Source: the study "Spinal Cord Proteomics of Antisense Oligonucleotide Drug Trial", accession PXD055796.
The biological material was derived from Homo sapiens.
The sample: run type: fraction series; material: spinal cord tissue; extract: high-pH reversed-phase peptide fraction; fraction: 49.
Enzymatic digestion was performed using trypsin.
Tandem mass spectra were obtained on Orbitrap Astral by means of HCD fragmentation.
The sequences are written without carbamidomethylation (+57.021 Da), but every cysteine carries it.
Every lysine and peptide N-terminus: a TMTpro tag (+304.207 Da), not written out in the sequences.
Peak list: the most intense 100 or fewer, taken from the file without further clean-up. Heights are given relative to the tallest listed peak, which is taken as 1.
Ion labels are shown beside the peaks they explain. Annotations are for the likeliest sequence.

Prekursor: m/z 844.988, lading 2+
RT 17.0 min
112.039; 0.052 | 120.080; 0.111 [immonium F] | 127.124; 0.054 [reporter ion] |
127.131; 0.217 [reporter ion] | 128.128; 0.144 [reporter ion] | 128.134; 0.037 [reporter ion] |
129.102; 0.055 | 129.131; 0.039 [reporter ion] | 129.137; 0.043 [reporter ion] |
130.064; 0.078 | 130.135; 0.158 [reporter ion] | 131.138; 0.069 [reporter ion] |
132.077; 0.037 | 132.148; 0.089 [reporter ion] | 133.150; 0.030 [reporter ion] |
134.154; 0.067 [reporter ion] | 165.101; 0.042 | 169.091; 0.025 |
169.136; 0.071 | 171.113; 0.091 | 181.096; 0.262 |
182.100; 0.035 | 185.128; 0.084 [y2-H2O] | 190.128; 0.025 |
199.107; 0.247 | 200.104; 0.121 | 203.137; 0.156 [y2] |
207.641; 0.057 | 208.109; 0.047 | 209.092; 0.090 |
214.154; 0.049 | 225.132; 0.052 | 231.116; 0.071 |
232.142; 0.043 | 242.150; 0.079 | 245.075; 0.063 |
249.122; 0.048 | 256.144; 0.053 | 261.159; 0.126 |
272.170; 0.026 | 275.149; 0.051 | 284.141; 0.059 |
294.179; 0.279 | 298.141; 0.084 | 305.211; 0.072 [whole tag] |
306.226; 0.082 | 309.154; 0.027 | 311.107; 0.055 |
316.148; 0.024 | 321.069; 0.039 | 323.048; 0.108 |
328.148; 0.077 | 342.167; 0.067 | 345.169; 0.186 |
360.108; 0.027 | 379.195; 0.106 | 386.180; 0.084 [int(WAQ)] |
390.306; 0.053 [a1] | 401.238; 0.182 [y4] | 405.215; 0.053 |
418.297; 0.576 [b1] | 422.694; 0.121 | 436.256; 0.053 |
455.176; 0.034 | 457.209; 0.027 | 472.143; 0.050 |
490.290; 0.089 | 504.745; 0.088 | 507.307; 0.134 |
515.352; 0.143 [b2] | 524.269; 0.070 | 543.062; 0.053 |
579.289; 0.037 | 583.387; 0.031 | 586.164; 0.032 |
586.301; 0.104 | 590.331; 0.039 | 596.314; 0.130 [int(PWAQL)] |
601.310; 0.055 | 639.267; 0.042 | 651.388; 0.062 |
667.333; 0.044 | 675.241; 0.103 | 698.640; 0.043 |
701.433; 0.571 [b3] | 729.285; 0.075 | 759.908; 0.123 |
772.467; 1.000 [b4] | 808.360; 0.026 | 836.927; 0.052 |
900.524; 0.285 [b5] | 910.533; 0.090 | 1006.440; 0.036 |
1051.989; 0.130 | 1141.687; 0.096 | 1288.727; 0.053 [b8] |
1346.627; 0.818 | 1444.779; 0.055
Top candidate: LPWAQLFQPTIA (0.99)
Mods: only the fixed ones | Molecular formula: C76[13C]7H126N16[15N]2O19 | Monoisotopic mass: 1687.9622 Da | Intensity explained: 42% | Backbone bonds with an ion: 7 of 11 | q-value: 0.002 | Order not shown by the fragments: L6-Q8, P9-T10, I11-A12